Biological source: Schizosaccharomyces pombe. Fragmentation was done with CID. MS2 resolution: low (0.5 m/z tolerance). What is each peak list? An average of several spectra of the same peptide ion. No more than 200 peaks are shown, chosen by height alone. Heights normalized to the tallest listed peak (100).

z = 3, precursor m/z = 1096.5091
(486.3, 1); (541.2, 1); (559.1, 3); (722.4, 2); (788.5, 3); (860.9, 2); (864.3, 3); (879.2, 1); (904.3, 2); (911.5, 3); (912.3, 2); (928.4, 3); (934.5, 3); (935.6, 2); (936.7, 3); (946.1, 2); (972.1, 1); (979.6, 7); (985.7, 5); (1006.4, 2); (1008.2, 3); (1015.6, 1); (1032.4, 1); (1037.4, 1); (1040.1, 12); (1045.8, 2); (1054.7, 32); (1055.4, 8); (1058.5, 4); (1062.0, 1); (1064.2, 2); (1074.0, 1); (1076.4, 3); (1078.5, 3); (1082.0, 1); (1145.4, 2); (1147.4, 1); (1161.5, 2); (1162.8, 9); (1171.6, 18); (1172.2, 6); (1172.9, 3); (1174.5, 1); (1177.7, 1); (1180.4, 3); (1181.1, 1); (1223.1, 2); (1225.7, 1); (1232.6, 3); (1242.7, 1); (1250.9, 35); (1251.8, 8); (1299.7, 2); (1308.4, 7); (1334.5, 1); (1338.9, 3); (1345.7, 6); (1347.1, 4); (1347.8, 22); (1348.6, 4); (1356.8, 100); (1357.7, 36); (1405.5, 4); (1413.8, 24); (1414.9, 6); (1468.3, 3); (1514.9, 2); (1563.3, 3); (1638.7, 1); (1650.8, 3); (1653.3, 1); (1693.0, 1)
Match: GLYQNPDGTFSPGSTDHPAPSPEEWSTITAK (probable)
Mods: none
Molecular formula: C145H211N37O51
Calculated mass: 3286.5055 Da
Cleavages seen: 11 of 30
What each peak is:
m/z 1356.8: y26++
m/z 1250.9: y24++
m/z 1054.7: y20++
m/z 1413.8: y27++
m/z 1347.8: y26-H2O++
m/z 1171.6: y22++
m/z 1040.1: y29+++
m/z 1162.8: y22-H2O++
m/z 1055.4: b21-H2O++ or b21-NH3++
m/z 1308.4: y25++
m/z 1345.7: y12
m/z 985.7: y28+++
m/z 1650.8: y15
m/z 1180.4: b11
m/z 928.4: b9-H2O
m/z 1232.6: b24-H2O++
m/z 1076.4: b10-NH3
m/z 1161.5: y10
m/z 1064.2: b21++